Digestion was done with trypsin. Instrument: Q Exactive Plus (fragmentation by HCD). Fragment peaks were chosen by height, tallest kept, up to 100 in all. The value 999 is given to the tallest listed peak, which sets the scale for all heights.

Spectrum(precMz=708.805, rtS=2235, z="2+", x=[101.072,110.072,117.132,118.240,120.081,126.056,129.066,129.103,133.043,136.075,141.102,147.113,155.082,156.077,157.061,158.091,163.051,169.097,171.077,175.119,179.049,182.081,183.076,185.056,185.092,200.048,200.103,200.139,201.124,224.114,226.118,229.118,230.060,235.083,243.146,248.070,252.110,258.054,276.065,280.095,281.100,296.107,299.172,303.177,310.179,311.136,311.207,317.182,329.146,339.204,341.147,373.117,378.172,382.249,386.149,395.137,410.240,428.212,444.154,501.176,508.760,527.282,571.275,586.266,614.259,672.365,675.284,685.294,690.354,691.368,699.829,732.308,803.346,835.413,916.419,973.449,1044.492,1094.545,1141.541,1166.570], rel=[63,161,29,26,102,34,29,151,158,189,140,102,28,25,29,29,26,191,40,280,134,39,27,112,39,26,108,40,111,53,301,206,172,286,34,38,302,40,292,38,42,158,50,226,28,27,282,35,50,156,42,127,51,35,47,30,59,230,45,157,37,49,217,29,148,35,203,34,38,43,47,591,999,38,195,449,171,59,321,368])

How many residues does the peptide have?
It contains 14 residues.

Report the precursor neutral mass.
Taking the proton mass 1.00728 off the m/z and then multiplying by 2 gives 1415.595 Da.

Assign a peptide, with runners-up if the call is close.
C(+57.02)DPAGIAGPC(+57.02)DAGR 99%

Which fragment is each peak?
803.346 y8 | 732.308 y7 | 973.449 y10 | 1141.541 y12 | 226.118 int(PAG) | 276.065 b2 | 175.119 y1 | 303.177 y3 | 571.275 y12++ | 675.284 y6 | 169.097 int(PA) | 1044.492 y11 | 133.043 a1 | 501.176 b5 | 339.204 int(PAGI) | 614.259 b6 | 141.102 int(PA-CO) | 373.117 b3 | 101.072 int(AG-CO) | 410.240 int(PAGIA) | 299.172 int(GIAG) | 386.149 int(AGPC(+57.02)) | 444.154 b4 | 341.147 int(DPAG) | 258.054 b2-H2O | 248.070 a2 | 685.294 b7 | 129.066 int(AG) | 158.091 y1-NH3 | 586.266 a6 | 155.082 int(GP)

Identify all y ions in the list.
y1, y3, y6, y7, y8, y10, y11 and y12.

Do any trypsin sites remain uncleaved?
No.

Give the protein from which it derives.
Laminin subunit gamma-2 (LAMC2, Q13753), residues 141 to 154.